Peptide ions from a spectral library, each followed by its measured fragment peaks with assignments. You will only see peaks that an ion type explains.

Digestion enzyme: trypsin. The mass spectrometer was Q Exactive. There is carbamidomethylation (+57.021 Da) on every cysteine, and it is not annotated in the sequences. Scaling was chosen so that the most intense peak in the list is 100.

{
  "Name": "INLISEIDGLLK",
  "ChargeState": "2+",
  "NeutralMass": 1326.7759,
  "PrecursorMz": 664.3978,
  "ms2": {"102.056": [4, "Imm-E"],"129.102": [9, "y1-H2O"],"130.087": [3, "y1-NH3"],"147.113": [14, "y1"],"200.140": [17, "a2"],"211.108": [11, "b2-NH3"],"217.082": [4, "int SE"],"228.135": [100, "b2"],"260.197": [6, "y2"],"286.141": [12, "int IDG"],"330.165": [4, "int ISE"],"341.218": [21, "b3"],"430.302": [15, "y4"],"545.329": [6, "y5"],"658.419": [6, "y6"],"856.480": [4, "y8-H2O"],"874.494": [23, "y8"],"987.571": [11, "y9"]}
}
Assignment confidence: very strong, 99%

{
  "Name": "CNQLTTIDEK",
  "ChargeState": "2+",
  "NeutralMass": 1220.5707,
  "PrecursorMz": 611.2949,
  "ms2": {"101.070": [28, "Imm-Q"],"102.056": [8, "Imm-E"],"129.103": [65, "y1-H2O"],"130.087": [45, "y1-NH3"],"133.044": [100, "a1"],"147.113": [58, "y1"],"175.108": [7, "int TT-CO"],"185.093": [10, "int TT-H2O"],"187.144": [18, "int LT-CO"],"197.129": [14, "int LT-H2O"],"203.103": [17, "int TT"],"214.155": [8, "int QL-CO"],"215.139": [10, "int LT"],"242.150": [10, "int QL"],"243.108": [14, "int NQ"],"257.070": [13, "b2-H2O"],"258.055": [62, "b2-NH3"],"258.145": [95, "y2-H2O"],"275.082": [82, "b2"],"276.156": [83, "y2"],"330.167": [16, "int TID"],"373.171": [11, "y3-H2O"],"386.113": [51, "b3-NH3"],"391.183": [84, "y3"],"403.141": [55, "b3"],"431.214": [17, "int TTID"],"504.269": [35, "y4"],"605.313": [42, "y5"],"688.354": [5, "y6-H2O"],"706.364": [81, "y6"],"819.453": [38, "y7"],"930.472": [24, "y8-NH3"]}
}
Assignment confidence: very strong, 99%